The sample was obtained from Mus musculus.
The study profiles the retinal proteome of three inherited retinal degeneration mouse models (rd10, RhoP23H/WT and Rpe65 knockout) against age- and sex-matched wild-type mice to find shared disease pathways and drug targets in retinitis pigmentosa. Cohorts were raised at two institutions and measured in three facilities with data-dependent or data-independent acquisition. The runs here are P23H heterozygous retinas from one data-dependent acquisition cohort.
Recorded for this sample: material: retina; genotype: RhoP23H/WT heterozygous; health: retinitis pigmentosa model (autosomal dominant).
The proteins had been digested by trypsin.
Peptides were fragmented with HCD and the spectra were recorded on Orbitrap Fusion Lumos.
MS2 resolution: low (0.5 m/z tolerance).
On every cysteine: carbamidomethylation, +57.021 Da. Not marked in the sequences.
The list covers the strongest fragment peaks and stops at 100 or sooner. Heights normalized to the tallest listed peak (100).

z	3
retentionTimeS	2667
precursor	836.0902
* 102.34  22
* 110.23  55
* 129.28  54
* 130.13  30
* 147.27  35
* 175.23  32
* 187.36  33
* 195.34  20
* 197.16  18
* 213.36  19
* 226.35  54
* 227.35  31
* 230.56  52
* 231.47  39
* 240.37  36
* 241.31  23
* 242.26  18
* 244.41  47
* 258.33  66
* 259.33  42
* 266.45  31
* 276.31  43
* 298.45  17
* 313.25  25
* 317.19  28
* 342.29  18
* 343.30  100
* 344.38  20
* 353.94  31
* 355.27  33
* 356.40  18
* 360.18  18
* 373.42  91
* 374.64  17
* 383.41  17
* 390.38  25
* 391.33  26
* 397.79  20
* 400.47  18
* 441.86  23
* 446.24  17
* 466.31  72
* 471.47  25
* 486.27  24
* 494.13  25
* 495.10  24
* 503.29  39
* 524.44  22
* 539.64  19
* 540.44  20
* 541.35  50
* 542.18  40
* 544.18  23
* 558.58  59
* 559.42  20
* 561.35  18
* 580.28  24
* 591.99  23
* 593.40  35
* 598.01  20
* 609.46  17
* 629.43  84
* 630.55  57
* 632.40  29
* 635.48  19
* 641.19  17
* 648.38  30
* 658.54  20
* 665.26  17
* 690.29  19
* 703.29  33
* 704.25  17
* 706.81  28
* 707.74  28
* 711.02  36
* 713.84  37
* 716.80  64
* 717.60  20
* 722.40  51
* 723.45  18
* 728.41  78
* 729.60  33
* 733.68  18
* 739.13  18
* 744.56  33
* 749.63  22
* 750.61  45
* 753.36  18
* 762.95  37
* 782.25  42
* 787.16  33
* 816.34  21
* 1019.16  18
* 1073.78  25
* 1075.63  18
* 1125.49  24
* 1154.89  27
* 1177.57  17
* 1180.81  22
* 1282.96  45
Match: EETPGQRPVVTETHQLAELNEK selected as M+1 [highly likely]
Modified residues: none
Molecular formula: C106H173N31O39
Calculated monoisotopic mass: 2504.2507 Da
Precursor neutral mass: 2505.249 Da (M+1 peak)
Identified fragments: immonium H at 110.23, y1-H2O at 129.28, y1 at 147.27, y2 at 276.31, b3-H2O at 342.29, b3 at 360.18, y3 at 390.38, y4 at 503.29, y10++ at 591.99, b11++ at 598.01, y5 at 632.40, y6 at 703.29, y6 isotope at 704.25, y19++ at 1073.78, b10-H2O at 1075.63